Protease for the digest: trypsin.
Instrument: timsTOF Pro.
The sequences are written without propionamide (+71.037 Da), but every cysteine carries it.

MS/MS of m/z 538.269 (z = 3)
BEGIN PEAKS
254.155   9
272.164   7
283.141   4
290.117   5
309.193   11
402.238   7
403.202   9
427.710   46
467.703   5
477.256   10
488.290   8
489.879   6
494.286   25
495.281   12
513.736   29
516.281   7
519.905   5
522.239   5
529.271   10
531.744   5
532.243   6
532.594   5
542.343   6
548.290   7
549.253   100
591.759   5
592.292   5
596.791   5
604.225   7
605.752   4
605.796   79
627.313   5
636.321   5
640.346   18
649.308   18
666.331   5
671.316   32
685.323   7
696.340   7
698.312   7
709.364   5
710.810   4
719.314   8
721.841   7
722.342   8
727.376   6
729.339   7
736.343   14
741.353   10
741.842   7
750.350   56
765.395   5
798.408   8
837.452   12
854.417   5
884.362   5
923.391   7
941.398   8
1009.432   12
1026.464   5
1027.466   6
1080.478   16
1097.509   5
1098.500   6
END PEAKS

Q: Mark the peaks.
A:
| m/z | ion |
|---|---|
| 494.29 | y3 |
| 666.33 | y5 |
| 854.42 | y7 |
| 427.71 | y7++ |
| 1026.46 | y9 |
| 513.74 | y9++ |
| 1097.51 | y10 |
| 549.25 | y10++ |
| 605.80 | y11++ |
| 671.32 | y12++ |
| 721.84 | y13++ |
| 750.35 | y14++ |
| 272.16 | b3 |
| 403.20 | b4 |
| 516.28 | b5 |
| 477.26 | y3-NH3 |
| 592.29 | y4-NH3 |
| 649.31 | y5-NH3 |
| 736.34 | y6-NH3 |
| 1009.43 | y9-NH3 |
| 1080.48 | y10-NH3 |
| 596.79 | y11-H2O++ |
| 741.84 | y14-NH3++ |
| 254.16 | b3-H2O |
| 488.29 | a5 |
| 532.59 | precursor-NH3+++ |
| 290.12 | GTM internal |
| 722.34 | y13++ 13C |
| 1027.47 | y9 13C |

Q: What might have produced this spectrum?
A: LGTMIAGDTSGDYRR
Estimated confidence: confident, 99%

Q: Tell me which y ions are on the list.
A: y3, y5, y7, y9, y10, y11, y12, y13 and y14.

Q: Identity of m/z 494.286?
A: m/z 494.286 is due to y3, that is, the last 3 residues (YRR), charge 1+.

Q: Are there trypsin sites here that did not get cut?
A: Yes; the enzyme missed 1, after R14.